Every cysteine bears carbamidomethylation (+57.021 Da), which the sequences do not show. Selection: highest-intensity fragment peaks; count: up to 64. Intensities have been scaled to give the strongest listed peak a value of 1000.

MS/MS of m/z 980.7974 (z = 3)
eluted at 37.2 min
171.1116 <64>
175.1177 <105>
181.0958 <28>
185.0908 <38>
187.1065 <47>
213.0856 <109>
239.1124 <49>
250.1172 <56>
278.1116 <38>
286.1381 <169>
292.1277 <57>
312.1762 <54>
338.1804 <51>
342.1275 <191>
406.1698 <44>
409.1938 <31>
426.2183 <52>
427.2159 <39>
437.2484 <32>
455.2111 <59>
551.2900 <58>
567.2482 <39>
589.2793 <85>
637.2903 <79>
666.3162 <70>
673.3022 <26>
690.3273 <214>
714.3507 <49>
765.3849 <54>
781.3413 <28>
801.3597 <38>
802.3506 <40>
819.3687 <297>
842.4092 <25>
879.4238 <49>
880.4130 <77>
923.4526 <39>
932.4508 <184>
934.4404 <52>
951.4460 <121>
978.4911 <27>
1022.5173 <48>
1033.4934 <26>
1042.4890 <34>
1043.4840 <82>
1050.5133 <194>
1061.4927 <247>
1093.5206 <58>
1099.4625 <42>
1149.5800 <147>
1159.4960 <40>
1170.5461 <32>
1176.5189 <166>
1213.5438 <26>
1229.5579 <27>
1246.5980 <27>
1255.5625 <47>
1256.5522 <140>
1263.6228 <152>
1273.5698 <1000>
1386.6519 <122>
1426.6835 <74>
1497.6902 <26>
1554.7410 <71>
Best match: GIDVDNVTHVVNYQLPDEIETYNHR
Estimated confidence: probable
Formula: C128H194N36O44 | Bonds covered: 18 of 24 | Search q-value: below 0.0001 | From protein: RNA helicase (Fjoh_2402, A5FH88) | Protein's organism: Flavobacterium johnsoniae
Peaks accounted for: {"y10": 1273.5698, "y6": 819.3687, "y8": 1061.4927, "y5": 690.3273, "b10": 1050.5133, "int PDE": 342.1275, "y7": 932.4508, "b3": 286.1381, "y9": 1176.5189, "b12": 1263.6228, "b11": 1149.5800, "y10-NH3": 1256.5522, "y11": 1386.6519, "b9": 951.4460, "int PD": 213.0856, "y1": 175.1177, "y4": 589.2793, "y8-H2O": 1043.4840, "y10 2+": 637.2903, "b13": 1426.6835, "b14": 1554.7410, "b2": 171.1116, "int LPDE": 455.2111, "int YQ": 292.1277, "int NY-CO": 250.1172, "y2": 312.1762, "y3": 426.2183, "int VTH": 338.1804, "int TH": 239.1124, "a10": 1022.5173, "y10-H2O": 1255.5625, "int NYQ": 406.1698, "y9-NH3": 1159.4960, "a9": 923.4526, "int PD-CO": 185.0908, "y6-H2O": 801.3597, "int NY": 278.1116, "int VTHV": 437.2484, "y3-NH3": 409.1938, "b12-NH3": 1246.5980, "b10-NH3": 1033.4934, "y5-NH3": 673.3022, "y12-NH3": 1497.6902}

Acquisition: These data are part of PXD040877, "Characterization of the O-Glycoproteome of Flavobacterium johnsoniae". Source species: Flavobacterium johnsoniae UW101. Cells fractionated into membrane, soluble and culture fluid; SDS-PAGE, 12 gel bands excised, in-gel trypsin digestion; label-free LC-MS/MS on Orbitrap Fusion Lumos. Sample conditions: strain: UW101; material: soluble fraction; extract: SDS-PAGE gel bands, trypsin digest. Proteins were digested with trypsin. These spectra were measured on Orbitrap Fusion Lumos.